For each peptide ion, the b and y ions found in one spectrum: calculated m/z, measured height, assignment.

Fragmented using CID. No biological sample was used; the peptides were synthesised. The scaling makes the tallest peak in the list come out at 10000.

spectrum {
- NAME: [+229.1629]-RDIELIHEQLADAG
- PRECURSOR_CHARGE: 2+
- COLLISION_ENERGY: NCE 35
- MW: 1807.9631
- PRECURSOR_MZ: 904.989
386.271  200 b1;
501.298  400 b2;
553.830  300 b7^2;
574.283  200 y6;
598.301  100 y11^2;
614.382  200 b3;
618.351  900 b8^2;
654.843  200 y12^2;
682.380  2900 b9^2;
703.326  200 y7;
712.357  3000 y13^2;
738.922  2200 b10^2;
743.425  1500 b4;
774.441  1899 b11^2;
831.954  10000 b12^2;
840.385  2400 y8;
856.509  900 b5;
867.473  1899 b13^2;
953.469  200 y9;
969.593  1600 b6;
1066.553  200 y10;
1106.652  800 b7;
1235.695  600 b8;
1308.679  200 y12
}

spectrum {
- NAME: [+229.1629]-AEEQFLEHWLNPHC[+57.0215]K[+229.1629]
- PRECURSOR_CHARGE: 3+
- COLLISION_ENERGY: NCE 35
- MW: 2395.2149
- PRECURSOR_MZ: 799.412
301.207  200 b1;
337.186  700 y3^2;
376.276  2100 y1;
385.713  600 y4^2;
430.250  400 b2;
442.734  300 y5^2;
499.276  300 y6^2;
536.306  2700 y2;
559.292  600 b3;
592.316  800 y7^2;
607.306  5098 b8^2;
660.845  1400 y8^2;
673.365  2900 y3;
687.351  1200 b4;
700.346  5601 b9^2;
725.367  500 y9^2;
756.888  4700 b10^2;
770.418  10000 y4;
781.909  1400 y10^2;
813.909  6802 b11^2;
834.419  1600 b5;
855.443  300 y11^2;
862.436  900 b12^2;
884.461  3401 y5;
919.472  500 y12^2;
930.965  500 b13^2;
947.504  1899 b6;
983.993  300 y13^2;
997.545  3201 y6;
1010.980  600 b14^2;
1048.515  500 y14^2;
1076.546  5801 b7;
1183.624  1100 y7;
1213.605  1500 b8;
1320.683  200 y8;
1399.684  200 b9;
1512.768  300 b10;
1626.811  400 b11
}

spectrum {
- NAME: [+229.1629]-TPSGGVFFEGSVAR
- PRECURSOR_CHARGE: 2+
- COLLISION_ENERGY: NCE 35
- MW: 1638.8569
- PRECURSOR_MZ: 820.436
331.218  2500 b1;
489.278  2400 y5;
515.303  200 b3;
534.777  100 y10^2;
572.324  200 b4;
618.321  400 y6;
629.346  500 b5;
655.330  400 y13^2;
728.414  1300 b6;
765.389  700 y7;
875.482  1400 b7;
912.457  1400 y8;
1011.526  300 y9;
1022.551  800 b8;
1068.547  600 y10;
1125.569  800 y11;
1151.593  1801 b9;
1208.615  200 b10;
1212.601  600 y12;
1295.647  300 b11;
1309.654  10000 y13;
1394.715  300 b12;
1465.752  600 b13
}

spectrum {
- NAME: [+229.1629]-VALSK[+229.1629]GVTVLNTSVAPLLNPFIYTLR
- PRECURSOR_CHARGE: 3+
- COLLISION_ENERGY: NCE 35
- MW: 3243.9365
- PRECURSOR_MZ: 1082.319
479.328  200 b5^2;
513.360  100 b3;
552.314  200 y4;
557.373  200 b7^2;
607.897  500 b8^2;
657.431  500 b9^2;
665.398  200 y5;
673.895  600 y11^2;
709.414  200 y12^2;
713.974  900 b10^2;
770.995  1300 b11^2;
812.466  200 y6;
821.519  800 b12^2;
865.035  1400 b13^2;
909.519  1200 y7;
914.569  2200 b14^2;
950.088  10000 b15^2;
957.650  300 b5;
998.614  300 b16^2;
1014.671  200 b6;
1016.086  200 y18^2;
1023.562  1200 y8;
1055.156  1100 b17^2;
1066.609  200 y19^2;
1111.698  900 b18^2;
1113.740  200 b7;
1136.646  500 y9;
1168.719  600 b19^2;
1214.787  100 b8;
1249.730  300 y10;
1290.780  200 b21^2;
1313.856  400 b9;
1323.283  100 y22^2;
1346.783  5601 y11;
1366.799  100 y23^2;
1417.820  2900 y12;
1423.341  100 y24^2;
1426.940  300 b10;
1428.854  300 b23^2;
1458.860  400 y25^2;
1516.889  500 y13;
1535.920  300 b25^2;
1603.921  600 y14;
1704.968  200 y15;
1819.011  300 y16;
1828.131  300 b14;
1899.168  500 b15;
1932.095  100 y17
}

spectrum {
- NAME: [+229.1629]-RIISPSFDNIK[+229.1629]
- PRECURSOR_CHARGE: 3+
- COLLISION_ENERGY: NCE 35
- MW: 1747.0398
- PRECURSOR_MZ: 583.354
250.181  200 b2^2;
306.723  100 b3^2;
350.239  500 b4^2;
376.276  4900 y1;
386.271  200 b1;
398.766  100 b5^2;
433.253  300 y5^2;
442.282  1000 b6^2;
489.360  1899 y2;
499.355  300 b2;
515.816  1300 b7^2;
525.295  700 y7^2;
568.811  900 y8^2;
573.329  10000 b8^2;
603.403  4500 y3;
612.439  500 b3;
630.351  5498 b9^2;
681.895  1000 y10^2;
686.893  2100 b10^2;
699.471  400 b4;
718.430  1500 y4;
796.524  2600 b5;
865.498  500 y5;
883.556  500 b6;
952.530  200 y6;
1030.625  200 b7;
1049.583  200 y7;
1145.652  300 b8;
1259.695  200 b9
}

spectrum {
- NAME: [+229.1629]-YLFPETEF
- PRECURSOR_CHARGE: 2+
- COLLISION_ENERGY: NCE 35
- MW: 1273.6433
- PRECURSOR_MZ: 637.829
295.129  425 y2;
393.234  851 b1;
396.177  851 y3;
506.318  5107 b2;
525.219  1489 y4;
622.272  9575 y5;
653.386  10000 b3;
750.439  213 b4;
769.340  1064 y6;
879.481  2340 b5;
980.529  2128 b6;
1109.572  1277 b7
}

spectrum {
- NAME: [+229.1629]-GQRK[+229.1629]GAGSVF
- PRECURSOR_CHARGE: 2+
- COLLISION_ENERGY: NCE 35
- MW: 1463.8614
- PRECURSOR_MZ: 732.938
287.192  200 b1;
415.250  300 b2;
480.245  200 y5;
493.319  800 b5^2;
525.817  300 y8^2;
528.838  2200 b6^2;
537.267  300 y6;
557.348  2000 b7^2;
571.351  1300 b3;
589.846  300 y9^2;
600.864  9302 b8^2;
650.398  10000 b9^2;
894.525  1600 y7;
928.609  100 b4;
985.631  100 b5;
1050.626  300 y8;
1056.668  200 b6;
1113.689  100 b7;
1200.721  200 b8
}

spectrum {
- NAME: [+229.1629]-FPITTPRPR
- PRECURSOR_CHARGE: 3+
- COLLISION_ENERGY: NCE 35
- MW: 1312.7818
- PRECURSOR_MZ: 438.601
175.119  1714 y1;
263.166  4143 y4^2;
272.172  2428 y2;
313.690  1143 y5^2;
364.214  1857 y6^2;
377.239  10000 b1;
420.756  7573 y7^2;
428.273  714 y3;
469.283  9141 y8^2;
474.291  1857 b2;
521.816  2856 b7^2;
525.326  5713 y4;
570.342  1857 b8^2;
587.375  7998 b3;
626.373  1428 y5;
688.423  3286 b4;
727.421  1143 y6;
789.471  1143 b5;
937.558  286 y8
}

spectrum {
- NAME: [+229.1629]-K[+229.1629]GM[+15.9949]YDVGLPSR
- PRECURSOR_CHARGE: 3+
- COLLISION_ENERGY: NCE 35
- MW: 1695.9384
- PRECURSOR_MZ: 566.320
535.291  7998 b5^2;
628.378  10000 y6;
669.878  6001 b8^2;
761.921  2000 b10^2
}

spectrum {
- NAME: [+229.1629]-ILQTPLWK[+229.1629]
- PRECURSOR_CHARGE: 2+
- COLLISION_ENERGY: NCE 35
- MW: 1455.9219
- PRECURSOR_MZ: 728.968
343.254  800 b1;
376.276  1000 y1;
456.338  700 b2;
501.303  700 y6^2;
562.355  600 y2;
584.397  1000 b3;
675.439  200 y3;
685.445  10000 b4;
772.492  2000 y4;
782.497  100 b5;
873.540  800 y5;
895.581  400 b6;
1001.598  500 y6;
1081.661  400 b7;
1114.682  900 y7
}

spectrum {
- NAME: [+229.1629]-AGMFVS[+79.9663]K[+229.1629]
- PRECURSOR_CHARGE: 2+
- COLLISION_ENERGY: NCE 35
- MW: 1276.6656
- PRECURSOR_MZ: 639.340
301.207  3201 b1;
358.229  300 b2;
376.276  10000 y1;
460.729  200 y5^2;
489.269  5801 b3;
543.274  500 y2;
735.406  700 b5;
789.411  2500 y4;
902.404  2800 b6;
920.451  800 y5;
977.473  200 y6
}

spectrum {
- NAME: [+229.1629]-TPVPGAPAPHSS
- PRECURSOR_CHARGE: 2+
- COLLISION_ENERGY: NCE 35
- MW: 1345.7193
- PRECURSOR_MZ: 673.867
330.141  400 y3;
331.218  1801 b1;
427.194  3999 y4;
428.271  1100 b2;
460.235  200 y10^2;
498.231  200 y5;
508.762  200 y11^2;
527.339  5400 b3;
577.830  9502 b10^2;
595.283  3999 y6;
621.346  7900 b11^2;
624.392  400 b4;
666.321  2600 y7;
681.413  400 b5;
723.342  100 y8;
752.450  7500 b6;
820.395  3899 y9;
849.503  400 b7;
919.463  200 y10;
920.540  10000 b8;
1016.516  1500 y11;
1017.593  1300 b9;
1154.652  100 b10
}

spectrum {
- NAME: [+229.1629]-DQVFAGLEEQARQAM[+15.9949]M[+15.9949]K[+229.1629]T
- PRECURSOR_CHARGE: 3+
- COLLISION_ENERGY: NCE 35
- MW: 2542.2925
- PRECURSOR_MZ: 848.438
345.197  5000 b1;
473.256  5000 b2;
572.324  5000 b3;
663.347  2500 y9^2;
719.393  5000 b4;
727.868  2500 y10^2;
787.412  10000 b12^2;
790.430  5000 b5;
792.390  2500 y11^2;
848.932  2500 y12^2;
960.535  5000 b7;
986.495  5000 y15^2;
1036.029  2500 y16^2;
1089.578  7500 b8;
1100.059  2500 y17^2;
1218.620  5000 b9
}

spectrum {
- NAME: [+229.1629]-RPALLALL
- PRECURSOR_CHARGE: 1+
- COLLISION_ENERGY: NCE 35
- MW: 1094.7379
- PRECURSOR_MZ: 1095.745
386.271  2900 b1;
483.324  100 b2;
554.361  300 b3;
667.445  1000 b4;
710.481  1200 y7;
780.529  1500 b5;
851.566  4099 b6;
964.651  10000 b7
}